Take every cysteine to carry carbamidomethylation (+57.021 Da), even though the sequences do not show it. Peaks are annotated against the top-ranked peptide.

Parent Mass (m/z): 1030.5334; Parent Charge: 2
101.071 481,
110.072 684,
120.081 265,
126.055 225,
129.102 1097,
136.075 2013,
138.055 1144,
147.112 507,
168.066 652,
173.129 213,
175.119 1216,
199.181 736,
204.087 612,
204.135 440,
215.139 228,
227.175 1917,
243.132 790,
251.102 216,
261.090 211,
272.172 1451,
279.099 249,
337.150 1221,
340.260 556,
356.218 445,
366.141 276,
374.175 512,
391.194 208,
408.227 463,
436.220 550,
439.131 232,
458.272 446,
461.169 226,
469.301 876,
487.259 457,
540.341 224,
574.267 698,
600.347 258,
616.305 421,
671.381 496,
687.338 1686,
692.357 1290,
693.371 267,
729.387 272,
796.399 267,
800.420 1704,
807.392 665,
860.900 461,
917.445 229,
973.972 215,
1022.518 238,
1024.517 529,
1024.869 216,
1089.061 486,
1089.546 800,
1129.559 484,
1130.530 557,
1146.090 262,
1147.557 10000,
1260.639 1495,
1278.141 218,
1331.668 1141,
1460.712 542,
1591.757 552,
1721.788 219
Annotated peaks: 175.119: y1, 199.181: a2, 215.139: internal TL, 227.175: b2, 243.132: internal LE, 261.090: internal EM, 340.260: b3, 356.218: internal LLE, 374.175: internal LEM, 391.194: y3, 461.169: internal EMEA, 469.301: b4, 487.259: y4-NH3, 600.347: b5, 692.357: y6, 729.387: b6, 796.399: y14++, 800.420: b7, 807.392: y7, 860.900: y15++, 917.445: y16++, 973.972: y17++, 1129.559: y10-H2O, 1130.530: y10-NH3, 1147.557: y10, 1260.639: y11, 1331.668: y12, 1460.712: y13, 1591.757: y14
Plausible peptides:
1. LLLEMEAIPKDDSTLSER [0.99]
Molecular formula: C88H150N22O32S | Calculated monoisotopic mass: 2059.0507 Da | Error: +0.7 ppm | Explained intensity: 59% | Precursor neutral mass: 2059.052 Da | Order taken from the database: P9-D11, S13-L15, S16-E17

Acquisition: Taxon: Homo sapiens. Sample details: material: ejaculated spermatozoa. The digesting enzyme was trypsin. Method used for fragmentation: HCD.